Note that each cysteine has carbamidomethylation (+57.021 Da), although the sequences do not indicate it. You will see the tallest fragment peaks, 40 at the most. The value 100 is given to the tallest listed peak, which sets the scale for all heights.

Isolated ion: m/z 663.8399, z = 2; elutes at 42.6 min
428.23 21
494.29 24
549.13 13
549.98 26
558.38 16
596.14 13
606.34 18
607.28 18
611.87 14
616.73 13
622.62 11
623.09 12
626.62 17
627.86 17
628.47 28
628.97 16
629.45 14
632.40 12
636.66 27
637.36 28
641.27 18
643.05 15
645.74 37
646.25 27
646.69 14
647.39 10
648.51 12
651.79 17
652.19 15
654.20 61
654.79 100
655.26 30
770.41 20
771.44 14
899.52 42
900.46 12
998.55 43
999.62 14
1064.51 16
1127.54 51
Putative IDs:
1) AKEVEEFFATR	firm, 99%
Chemical formula: C60H91N15O19
Calculated monoisotopic mass: 1325.6616 Da
Matched intensity: 40%
Cleavages seen: 7 of 10
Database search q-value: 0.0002
Order taken from the database: F8-R11
Fragment assignments: 428.23 b4; 494.29 y4; 628.47 y10^2+; 641.27 y5; 654.79 precursor-H2O^2+; 770.41 y6; 899.52 y7; 900.46 y7 13C; 998.55 y8; 999.62 y8 13C; 1127.54 y9

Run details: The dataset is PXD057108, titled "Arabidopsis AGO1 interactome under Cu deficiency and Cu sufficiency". The analysed material came from Arabidopsis thaliana. Sample details: strain: Col-0; material: seedlings; time: 12 days growth; extract: Strep-Tactin affinity purification of TST-AGO1 complexes. Enzyme: trypsin. Acquisition: CID on Orbitrap Fusion. Expect fragment mass errors of up to 0.5 m/z.